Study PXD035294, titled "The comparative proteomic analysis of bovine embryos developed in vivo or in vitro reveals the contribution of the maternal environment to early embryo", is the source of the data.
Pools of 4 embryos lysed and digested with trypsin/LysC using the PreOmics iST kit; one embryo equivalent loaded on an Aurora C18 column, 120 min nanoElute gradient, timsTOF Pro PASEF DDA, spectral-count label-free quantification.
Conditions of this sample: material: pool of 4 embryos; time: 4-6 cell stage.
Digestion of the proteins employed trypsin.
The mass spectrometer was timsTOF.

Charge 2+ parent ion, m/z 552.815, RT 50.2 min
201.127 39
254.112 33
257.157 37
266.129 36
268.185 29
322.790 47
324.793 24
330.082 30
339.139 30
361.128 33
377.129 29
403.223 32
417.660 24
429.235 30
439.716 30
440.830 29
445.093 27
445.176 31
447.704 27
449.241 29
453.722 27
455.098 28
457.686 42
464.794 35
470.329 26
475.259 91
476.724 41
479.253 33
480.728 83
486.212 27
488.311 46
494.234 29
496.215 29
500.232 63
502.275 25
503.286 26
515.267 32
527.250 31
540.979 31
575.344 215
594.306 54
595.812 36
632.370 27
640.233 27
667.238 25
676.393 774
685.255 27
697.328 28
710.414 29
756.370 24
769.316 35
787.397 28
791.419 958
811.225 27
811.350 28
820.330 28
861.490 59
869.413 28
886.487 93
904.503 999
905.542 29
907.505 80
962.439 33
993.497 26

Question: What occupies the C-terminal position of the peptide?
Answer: Arginine (R).

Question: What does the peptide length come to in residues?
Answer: Residue count: 10.

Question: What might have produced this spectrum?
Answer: SIIDTSTIVR, 99%

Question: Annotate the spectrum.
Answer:
| m/z | ion |
|---|---|
| 201.13 | b(2) |
| 257.16 | y(2)-NH3 |
| 429.24 | b(4) |
| 488.31 | y(4) |
| 575.34 | y(5) |
| 676.39 | y(6) |
| 791.42 | y(7) |
| 886.49 | y(8)-H2O |
| 904.50 | y(8) |

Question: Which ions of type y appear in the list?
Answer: y4, y5, y6, y7 and y8.

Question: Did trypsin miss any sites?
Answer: No site was missed.

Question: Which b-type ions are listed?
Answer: b2 and b4.

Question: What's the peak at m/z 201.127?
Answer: The peak at m/z 201.127 is assigned to b(2), which represents the first 2 residues (SI), charge 1+.